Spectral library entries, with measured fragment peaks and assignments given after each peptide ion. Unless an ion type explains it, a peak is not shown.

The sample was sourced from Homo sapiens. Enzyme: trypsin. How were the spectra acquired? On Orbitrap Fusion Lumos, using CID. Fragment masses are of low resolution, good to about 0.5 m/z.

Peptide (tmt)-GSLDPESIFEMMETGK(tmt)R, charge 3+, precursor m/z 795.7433
```text
602.4/48 "b4"
603.4/13 "b4 iso1"
679.4/2 "y9++"
775.0/49 "b12-H2O++"
779.6/6 "y11++"
828.4/3 "b6"
892.7/100 "y13++"
897.5/6 "b7-H2O"
915.6/4 "b7"
950.3/9 "y14++ or y6"
1028.6/4 "b8"
1304.7/2 "b10"
```
Estimated confidence: very strong, 99%

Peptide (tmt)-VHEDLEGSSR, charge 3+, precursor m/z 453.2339
```text
175.1/8 "y1"
233.7/7 "b2++"
298.2/13 "b3++"
355.8/100 "b4++"
406.3/46 "y4"
407.4/12 "y4 iso1"
412.3/43 "b5++"
466.4/23 "b2"
476.9/55 "b6++"
535.3/52 "y5"
536.4/7 "y5 iso1"
648.4/23 "y6"
692.4/7 "b4-H2O"
710.4/11 "b4"
763.4/11 "y7"
```
Estimated confidence: very strong, 99%

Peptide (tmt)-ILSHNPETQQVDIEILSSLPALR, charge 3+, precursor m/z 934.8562
```text
456.4/51 "y4 or b2"
569.4/18 "y5"
625.7/23 "b9++"
656.5/26 "y6"
689.4/21 "b10++"
725.4/11 "y7-H2O"
739.2/57 "b11++"
743.5/68 "y7"
744.5/39 "y7 iso1"
794.6/28 "b5"
795.7/13 "b5 iso1"
796.7/69 "b12++"
853.3/40 "b13++"
856.6/41 "y8"
917.8/100 "b14++"
969.6/19 "y9"
974.3/76 "b15++"
1098.6/23 "y10"
1174.5/29 "b19++ or y21++"
1211.8/11 "y11"
1213.7/10 "b20-H2O++"
1326.7/18 "y12"
```
Estimated confidence: very strong, 99%

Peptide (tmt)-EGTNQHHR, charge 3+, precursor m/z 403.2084
```text
175.3/27 "y1"
225.3/11 "y3++"
289.3/3 "y4++"
294.3/7 "y2-H2O"
307.4/12 "b4-H2O++"
312.3/42 "y2"
346.4/5 "y5++"
359.4/5 "b1"
380.4/5 "b5++"
397.6/100 "precursor-H2O+++"
425.5/5 "y7++"
440.1/10 "b6-H2O++"
449.2/60 "y3 or b6++"
499.4/7 "b3-H2O"
500.5/3 "b3-H2O iso1"
517.5/55 "b3 or b7++"
577.4/6 "y4"
631.4/17 "b4"
632.4/6 "b4 iso1"
759.5/19 "b5"
760.4/5 "b5 iso1"
896.5/8 "b6"
897.5/3 "b6 iso1"
```
Estimated confidence: very strong, 99%

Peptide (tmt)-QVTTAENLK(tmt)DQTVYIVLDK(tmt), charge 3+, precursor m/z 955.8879
```text
358.3/9 "b1 or y1-H2O"
376.3/35 "y1"
491.4/10 "y2"
604.4/18 "y3"
703.5/21 "y4"
704.6/9 "y4 iso1"
722.6/18 "b9++"
730.5/26 "b5"
779.9/45 "b10++"
816.6/12 "y5"
841.5/12 "b6-H2O"
844.1/22 "b11++"
859.6/12 "b6"
890.9/9 "y11++"
894.8/33 "b12++"
935.2/25 "b13-H2O++"
944.3/46 "b13++"
947.3/8 "y12++"
979.6/25 "y6"
980.6/15 "y6 iso1"
1025.5/26 "b14++"
1078.7/10 "y7"
1079.7/7 "y7 iso1"
1082.3/58 "b15++"
1131.8/39 "b16++"
1155.1/14 "y16++"
1179.7/10 "y8"
1205.5/30 "y17++"
1237.0/8 "b18-H2O++"
1237.7/8 "b18-NH3++"
1245.9/100 "b18++"
1255.0/34 "y18++"
1290.8/8 "y9-NH3"
1307.7/22 "y9"
1308.8/17 "y9 iso1"
1422.8/9 "y10"
```
Estimated confidence: very strong, 99%